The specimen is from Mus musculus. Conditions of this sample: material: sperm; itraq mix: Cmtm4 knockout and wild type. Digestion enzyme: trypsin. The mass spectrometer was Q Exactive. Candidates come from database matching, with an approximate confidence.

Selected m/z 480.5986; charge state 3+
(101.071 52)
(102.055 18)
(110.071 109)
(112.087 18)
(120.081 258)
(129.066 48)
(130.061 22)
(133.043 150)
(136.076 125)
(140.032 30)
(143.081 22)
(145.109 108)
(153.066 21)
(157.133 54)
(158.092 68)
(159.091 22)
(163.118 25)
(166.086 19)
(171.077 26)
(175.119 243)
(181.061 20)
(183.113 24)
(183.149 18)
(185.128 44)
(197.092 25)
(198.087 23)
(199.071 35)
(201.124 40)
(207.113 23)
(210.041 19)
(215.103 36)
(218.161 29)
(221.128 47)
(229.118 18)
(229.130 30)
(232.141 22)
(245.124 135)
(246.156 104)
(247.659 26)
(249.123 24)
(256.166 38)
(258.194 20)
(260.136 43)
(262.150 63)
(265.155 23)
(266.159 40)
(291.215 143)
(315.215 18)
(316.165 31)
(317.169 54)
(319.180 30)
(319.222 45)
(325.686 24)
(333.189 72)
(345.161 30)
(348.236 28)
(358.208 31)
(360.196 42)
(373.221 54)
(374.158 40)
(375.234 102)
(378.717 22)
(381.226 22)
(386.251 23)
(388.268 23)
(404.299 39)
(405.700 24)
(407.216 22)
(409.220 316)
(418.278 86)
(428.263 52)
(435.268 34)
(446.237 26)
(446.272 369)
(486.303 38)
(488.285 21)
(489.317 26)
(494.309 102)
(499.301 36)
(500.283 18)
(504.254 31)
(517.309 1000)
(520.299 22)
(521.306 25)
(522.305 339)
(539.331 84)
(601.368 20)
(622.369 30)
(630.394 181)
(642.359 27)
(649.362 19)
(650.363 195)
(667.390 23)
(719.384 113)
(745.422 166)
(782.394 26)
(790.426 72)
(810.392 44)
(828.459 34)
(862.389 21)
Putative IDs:
* (itraq4)-TYIQC(cam)IAAISR (0.99)
Modified residues: an iTRAQ 4-plex tag on the N-terminus and carbamidomethylation on C5; Theoretical neutral mass: 1438.7724 Da; Share of listed intensity explained: 62%; Cleavages seen: 10 of 10; From protein: Cullin-associated NEDD8-dissociated protein 1 (Cand1, Q6ZQ38); Protein positions: 233-243; Species: Mus musculus; Precursor neutral mass: 1438.774 Da
Interpreted peaks:
101.071: imm. Q
112.087: imm. R-NH3
133.043: imm. C(cam)
136.076: imm. Y
143.081: AA internal
145.109: whole tag
157.133: IA-CO internal
158.092: y1-NH3
175.119: y1
183.113: IS-H2O internal
185.128: IA internal
201.124: IS internal
218.161: a1
245.124: y2-NH3
246.156: b1
256.166: IAA internal
262.150: y2
345.161: C(cam)IA internal
358.208: y3-NH3
375.234: y3
381.226: a2
409.220: b2
428.263: y4-H2O
446.272: y4
494.309: a3
499.301: y5-H2O
500.283: y5-NH3
517.309: y5
522.305: b3
622.369: a4
630.394: y6
650.363: b4
782.394: a5
790.426: y7
810.392: b5